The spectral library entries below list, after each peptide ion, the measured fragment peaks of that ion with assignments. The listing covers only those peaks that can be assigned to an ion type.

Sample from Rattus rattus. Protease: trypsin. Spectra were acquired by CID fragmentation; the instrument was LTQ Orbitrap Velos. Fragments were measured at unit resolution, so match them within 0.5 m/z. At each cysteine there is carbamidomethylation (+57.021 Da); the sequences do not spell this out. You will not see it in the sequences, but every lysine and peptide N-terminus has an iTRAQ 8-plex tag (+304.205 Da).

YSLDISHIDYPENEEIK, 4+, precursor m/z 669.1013
451.41 | 1.00 = y1
452.40 | 0.18 = y1 M+1
468.51 | 0.02 = b1
547.39 | 0.03 = y2-NH3
564.46 | 0.60 = y2
565.44 | 0.13 = y2 M+1
617.58 | 0.03 = b8 2+
675.20 | 0.12 = b9 2+
693.51 | 0.13 = y3
694.50 | 0.04 = y3 M+1
756.66 | 0.35 = b10 2+
783.54 | 0.02 = b4
869.70 | 0.09 = b12 2+
1055.78 | 0.11 = b15 2+
ID confidence: 0.99

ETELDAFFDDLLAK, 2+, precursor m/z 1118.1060
535.29 | 0.43 = b2
664.45 | 0.50 = b3
864.55 | 0.14 = a5
892.42 | 1.00 = b5
1257.80 | 0.14 = b8
1343.81 | 0.67 = y9
1441.71 | 0.13 = y10-NH3
1487.84 | 0.27 = b10
1600.82 | 0.47 = b11
1713.82 | 0.53 = b12
ID confidence: 0.99

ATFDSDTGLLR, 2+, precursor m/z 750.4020
376.48 | 0.29 = b1
377.45 | 0.04 = b1 M+1
459.46 | 0.09 = b2-H2O
559.43 | 1.00 = y5
560.40 | 0.30 = y5 M+1
596.38 | 0.03 = a3
624.37 | 0.06 = b3
656.38 | 0.02 = y6-H2O
657.29 | 0.02 = y6-NH3
721.26 | 0.07 = b4-H2O
722.30 | 0.02 = b4-H2O M+1
761.34 | 0.37 = y7
762.31 | 0.15 = y7 M+1
826.32 | 0.03 = b5
876.21 | 0.17 = y8
877.26 | 0.05 = y8 M+1
941.20 | 0.50 = b6
942.22 | 0.22 = b6 M+1
1023.31 | 0.15 = y9
1024.27 | 0.11 = y9 M+1
1124.21 | 0.23 = y10
ID confidence: 0.99

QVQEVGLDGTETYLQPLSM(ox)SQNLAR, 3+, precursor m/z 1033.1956
433.32 | 0.08 = b1
532.43 | 0.09 = b2
566.98 | 0.23 = y10 2+
660.29 | 0.10 = b3
666.29 | 0.13 = b10 2+
688.26 | 0.13 = y6
689.24 | 0.08 = y6 M+1
768.75 | 0.05 = y13 2+
772.78 | 0.27 = b12-H2O 2+ or b12-NH3 2+
781.36 | 0.19 = b12 2+
789.23 | 0.10 = b4
835.23 | 0.09 = y7
836.19 | 0.05 = y7 M+1
853.93 | 1.00 = b13-H2O 2+
870.43 | 0.07 = b5-H2O
888.26 | 0.43 = b5
889.27 | 0.16 = b5 M+1
919.51 | 0.20 = b14 2+
922.16 | 0.24 = y8
923.14 | 0.16 = y8 M+1
983.38 | 0.16 = b15 2+
1058.27 | 0.16 = b7
1059.23 | 0.11 = b7 M+1
1105.48 | 0.05 = y20 2+
1132.20 | 0.81 = b18 2+
1260.71 | 0.50 = y11
1261.78 | 0.37 = y11 M+1
1370.09 | 0.05 = b22 2+
1373.77 | 0.17 = y12
1374.83 | 0.12 = y12 M+1
1427.12 | 0.30 = b23 2+
1461.95 | 0.18 = b24 2+
1561.84 | 0.07 = b12
1562.83 | 0.07 = b12 M+1
1724.91 | 0.05 = b13
1837.98 | 0.09 = b14
1838.98 | 0.06 = b14 M+1
ID confidence: 0.99